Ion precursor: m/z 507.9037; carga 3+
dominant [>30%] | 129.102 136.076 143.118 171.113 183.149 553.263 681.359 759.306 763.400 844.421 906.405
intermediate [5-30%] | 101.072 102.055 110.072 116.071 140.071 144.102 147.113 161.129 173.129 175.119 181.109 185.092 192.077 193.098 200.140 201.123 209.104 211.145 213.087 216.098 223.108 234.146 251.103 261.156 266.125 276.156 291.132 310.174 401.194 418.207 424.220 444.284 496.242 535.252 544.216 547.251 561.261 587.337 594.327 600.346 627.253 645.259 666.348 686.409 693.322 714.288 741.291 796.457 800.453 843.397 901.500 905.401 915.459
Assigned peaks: -
Proposed sequence: not identified

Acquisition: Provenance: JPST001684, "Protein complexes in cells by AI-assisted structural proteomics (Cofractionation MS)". The sample was prepared from Bacillus subtilis subsp. subtilis str. 168. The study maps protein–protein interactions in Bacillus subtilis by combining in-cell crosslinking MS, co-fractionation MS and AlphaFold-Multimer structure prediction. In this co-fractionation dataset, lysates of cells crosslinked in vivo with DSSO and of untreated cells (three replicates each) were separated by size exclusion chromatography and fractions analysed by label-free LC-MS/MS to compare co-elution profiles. Conditions of this sample: strain: 168. Digestion of the proteins employed trypsin. Spectrometer: Q Exactive.